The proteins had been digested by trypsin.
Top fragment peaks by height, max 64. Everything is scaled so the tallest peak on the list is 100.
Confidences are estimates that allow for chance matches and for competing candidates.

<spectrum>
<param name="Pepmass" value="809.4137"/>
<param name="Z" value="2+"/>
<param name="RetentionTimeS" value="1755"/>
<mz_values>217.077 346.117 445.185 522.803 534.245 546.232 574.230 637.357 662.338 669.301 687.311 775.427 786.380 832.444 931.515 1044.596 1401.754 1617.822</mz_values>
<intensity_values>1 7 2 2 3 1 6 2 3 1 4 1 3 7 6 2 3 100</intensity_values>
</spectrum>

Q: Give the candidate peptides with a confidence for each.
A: SEEVEIVGIKEETR [99%]

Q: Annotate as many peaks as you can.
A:
b2: 217.077
b3: 346.117
b4: 445.185
y9++: 522.803
y4: 534.245
a5: 546.232
b5: 574.230
y5: 662.338
b6-H2O: 669.301
b6: 687.311
y6: 775.427
b7: 786.380
y7: 832.444
y8: 931.515
y9: 1044.596
y12: 1401.754
precursor: 1617.822

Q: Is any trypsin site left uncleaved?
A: Yes; the enzyme missed 1, after K10.

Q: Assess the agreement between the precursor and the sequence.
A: Calculated m/z 809.4201 implies an error of -8.0 ppm.

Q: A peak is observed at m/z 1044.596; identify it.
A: Peak m/z 1044.596 -> y9: the last 9 residues (IVGIKEETR), charge 1+.

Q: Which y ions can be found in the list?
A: y4, y5, y6, y7, y8, y9 and y12.